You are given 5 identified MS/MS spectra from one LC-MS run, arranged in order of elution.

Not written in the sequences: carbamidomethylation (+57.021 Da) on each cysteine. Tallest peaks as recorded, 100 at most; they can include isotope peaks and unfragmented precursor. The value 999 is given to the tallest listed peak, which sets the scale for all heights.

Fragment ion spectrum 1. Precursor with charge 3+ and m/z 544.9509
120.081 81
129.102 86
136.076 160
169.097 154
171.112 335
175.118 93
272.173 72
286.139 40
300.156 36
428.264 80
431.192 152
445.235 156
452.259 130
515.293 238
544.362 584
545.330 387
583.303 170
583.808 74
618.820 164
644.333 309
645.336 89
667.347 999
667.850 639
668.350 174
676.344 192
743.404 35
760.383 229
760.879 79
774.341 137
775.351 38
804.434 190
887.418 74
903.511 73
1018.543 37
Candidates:
- LGEPAFDVKECVLR, probability 99%
Precursor mass error: -2.0 ppm
Source protein: DNA-directed RNA polymerase subunit beta (rpoB, Q88QP2)
Measured neutral mass: 1631.831 Da
Residues the ladder does not order: E10-L13
Fragment annotation: 120.081 F immonium; 169.097 internal PA; 171.112 b2; 175.118 y1; 300.156 b3; 431.192 internal PAFD; 445.235 y11^3; 452.259 y7^2; 583.303 y9^2; 583.808 y9^2 isotope; 618.820 y10^2; 667.347 y11^2; 667.850 y11^2 isotope; 668.350 y11^2 2nd isotope; 676.344 y5; 760.383 y13^2; 760.879 y13^2 isotope; 804.434 y6; 903.511 y7; 1018.543 y8

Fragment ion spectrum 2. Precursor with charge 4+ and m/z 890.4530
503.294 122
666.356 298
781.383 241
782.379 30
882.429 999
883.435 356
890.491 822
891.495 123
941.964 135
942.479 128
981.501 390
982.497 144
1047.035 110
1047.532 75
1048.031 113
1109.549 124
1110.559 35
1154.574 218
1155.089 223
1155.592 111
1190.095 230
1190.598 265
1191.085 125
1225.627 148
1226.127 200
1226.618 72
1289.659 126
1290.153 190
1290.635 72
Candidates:
- NVADDTVKGEFEVPRPQPLTGGAAQVTDYSLQR, probability 90%
Precursor mass error: +2.2 ppm
Source protein: Lipoprotein (PP_1238, Q88NH1)
Measured neutral mass: 3557.783 Da
Residues the ladder does not order: N1-Q17, P18-L19, T20-G22, S30-R33
Fragment annotation: 503.294 y4; 666.356 y5; 781.383 y6; 882.429 y7; 883.435 y7 isotope; 941.964 b17^2; 942.479 y18-18^2; 981.501 y8; 982.497 y8 isotope; 1047.035 b19^2; 1047.532 b19^2 isotope; 1048.031 b19^2 2nd isotope; 1109.549 y9; 1110.559 y9 isotope; 1154.574 b22^2; 1190.095 b23^2; 1190.598 b23^2 isotope; 1225.627 b24^2; 1226.127 b24^2 isotope; 1289.659 b25^2; 1290.153 b25^2 isotope; 1290.635 y12-18

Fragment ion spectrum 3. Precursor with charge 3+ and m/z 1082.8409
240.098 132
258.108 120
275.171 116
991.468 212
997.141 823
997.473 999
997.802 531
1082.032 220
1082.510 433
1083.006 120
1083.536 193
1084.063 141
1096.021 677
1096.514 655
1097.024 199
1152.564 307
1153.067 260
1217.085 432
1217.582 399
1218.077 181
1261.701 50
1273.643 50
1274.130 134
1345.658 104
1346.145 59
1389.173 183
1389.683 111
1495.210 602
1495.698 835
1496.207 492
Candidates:
- EQPDSGSIEIGETVQLACVDQSREDLDGAK, probability 90%
Precursor mass error: +0.5 ppm
Source protein: Energy-dependent translational throttle protein EttA (ettA, Q88Q24)
Measured neutral mass: 3245.501 Da
Residues the ladder does not order: E1-Q2, P3-D4, G6-I8, G11-D27, G28-K30
Fragment annotation: 240.098 b2-18; 258.108 b2; 275.171 y3; 997.141 y28^3; 997.473 y28^3 isotope; 997.802 y28^3 2nd isotope; 1096.021 y20^2; 1096.514 y20^2 isotope; 1097.024 y20^2 2nd isotope; 1152.564 y21^2; 1153.067 y21^2 isotope; 1217.085 y22^2; 1217.582 y22^2 isotope; 1218.077 y22^2 2nd isotope; 1345.658 y25^2; 1389.173 y26^2; 1389.683 y26^2 isotope; 1495.210 y28^2

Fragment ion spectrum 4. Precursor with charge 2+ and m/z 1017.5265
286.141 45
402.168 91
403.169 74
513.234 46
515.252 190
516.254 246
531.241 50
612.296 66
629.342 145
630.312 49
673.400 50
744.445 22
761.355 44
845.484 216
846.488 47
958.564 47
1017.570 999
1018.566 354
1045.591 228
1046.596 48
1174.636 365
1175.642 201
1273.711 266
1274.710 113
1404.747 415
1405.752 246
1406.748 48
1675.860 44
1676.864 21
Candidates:
- TGSLGDVMVESITAAQTVVR, probability 99%
Precursor mass error: -3.9 ppm
Source protein: Lon protease (lon-II, Q88KI8)
Measured neutral mass: 2033.038 Da
Residues the ladder does not order: T1-L4, G5-D6, A15-R20
Fragment annotation: 286.141 internal LGD; 513.234 b6-18; 531.241 b6; 612.296 b7-18; 630.312 b7; 673.400 y6; 744.445 y7; 761.355 b8; 845.484 y8; 846.488 y8 isotope; 958.564 y9; 1045.591 y10; 1046.596 y10 isotope; 1174.636 y11; 1175.642 y11 isotope; 1273.711 y12; 1274.710 y12 isotope; 1404.747 y13; 1405.752 y13 isotope; 1406.748 y13 2nd isotope; 1675.860 y16; 1676.864 y16 isotope

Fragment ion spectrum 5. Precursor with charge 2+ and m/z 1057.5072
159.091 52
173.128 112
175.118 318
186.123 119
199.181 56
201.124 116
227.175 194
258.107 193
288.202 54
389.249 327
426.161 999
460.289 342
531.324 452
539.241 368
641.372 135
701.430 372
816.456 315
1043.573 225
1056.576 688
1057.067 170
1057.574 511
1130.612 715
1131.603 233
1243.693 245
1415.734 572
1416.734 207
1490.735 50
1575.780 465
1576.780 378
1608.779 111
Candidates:
- (pyro)-QGAEGLCGDLSNLDGLAATIR, probability 99%
Precursor mass error: -5.3 ppm
Source protein: dTDP-4-dehydrorhamnose reductase (rfbD, Q88LZ2)
Measured neutral mass: 2113.000 Da
Residues the ladder does not order: Q1-G5, G8-D9, N12-L13, G15-L16
Fragment annotation: 173.128 internal LS-28; 175.118 y1; 201.124 internal LS; 258.107 internal GAE; 288.202 y2; 389.249 y3; 426.161 b5; 460.289 y4; 531.324 y5; 539.241 b6; 701.430 y7; 816.456 y8; 1043.573 y10; 1130.612 y11; 1243.693 y12; 1415.734 y14; 1416.734 y14 isotope; 1575.780 y15; 1576.780 y15 isotope

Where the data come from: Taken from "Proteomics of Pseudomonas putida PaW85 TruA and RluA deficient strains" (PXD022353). The sample is from Pseudomonas putida KT2440. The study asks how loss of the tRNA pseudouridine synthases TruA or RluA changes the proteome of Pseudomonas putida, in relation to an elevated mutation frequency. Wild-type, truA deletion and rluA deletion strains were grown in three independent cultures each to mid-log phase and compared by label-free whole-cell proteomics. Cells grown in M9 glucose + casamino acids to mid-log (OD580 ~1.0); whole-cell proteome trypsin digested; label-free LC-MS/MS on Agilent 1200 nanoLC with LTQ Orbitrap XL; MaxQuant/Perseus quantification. The sample: strain: PaW85 (KT2440 isogenic); material: whole cells; genotype: truA deletion; medium: M9 glucose + casamino acids; time: mid-log phase. Proteins were cut into peptides with trypsin. For these measurements the instrument was LTQ Orbitrap XL.